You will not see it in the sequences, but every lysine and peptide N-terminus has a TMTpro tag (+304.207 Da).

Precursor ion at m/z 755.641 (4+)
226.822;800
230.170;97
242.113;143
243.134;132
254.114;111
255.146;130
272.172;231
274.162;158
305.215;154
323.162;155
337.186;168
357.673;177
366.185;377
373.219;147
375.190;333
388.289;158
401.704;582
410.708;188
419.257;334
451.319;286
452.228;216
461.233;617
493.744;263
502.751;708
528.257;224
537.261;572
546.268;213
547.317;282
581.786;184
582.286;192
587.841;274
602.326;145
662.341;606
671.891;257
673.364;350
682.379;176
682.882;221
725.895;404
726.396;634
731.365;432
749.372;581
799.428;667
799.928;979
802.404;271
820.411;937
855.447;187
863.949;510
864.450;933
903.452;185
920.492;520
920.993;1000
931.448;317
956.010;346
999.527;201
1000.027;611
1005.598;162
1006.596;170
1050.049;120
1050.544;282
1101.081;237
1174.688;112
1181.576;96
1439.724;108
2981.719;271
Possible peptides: {"NQDSATTSALEFSKEEAQTTPR": 0.99}
PTMs: only the fixed ones | Chemical formula: C115[13C]14H209N31[15N]4O47 | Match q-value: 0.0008 | Species: Bdellovibrio bacteriovorus | Observed mass: 3018.535 Da | Peptide ends: one end was not made by the enzyme | Residues whose order the peaks leave open: Q18-T19, P21-R22
Identified fragments: 243.134 (int LE), 255.146 (y2-NH3), 272.172 (y2), 305.215 (tag ion), 337.186 (y6++), 373.219 (y3), 401.704 (y7++), 419.257 (b1), 547.317 (b2), 602.326 (y5), 662.341 (b3), 673.364 (y6), 682.379 (y9++), 682.882 (y9++ 13C), 725.895 (y10++), 726.396 (y10++ 13C), 731.365 (b4-H2O), 749.372 (b4), 799.428 (y11++), 799.928 (y11++ 13C), 802.404 (y7), 820.411 (b5), 863.949 (y12++), 864.450 (y12++ 13C), 903.452 (b6-H2O), 920.492 (y13++), 920.993 (y13++ 13C), 931.448 (y8), 956.010 (y14++), 999.527 (y15++), 1050.049 (y16++), 1050.544 (y16++ 13C)

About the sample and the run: enzyme=trypsin. The mass spectrometer was Orbitrap Fusion Lumos.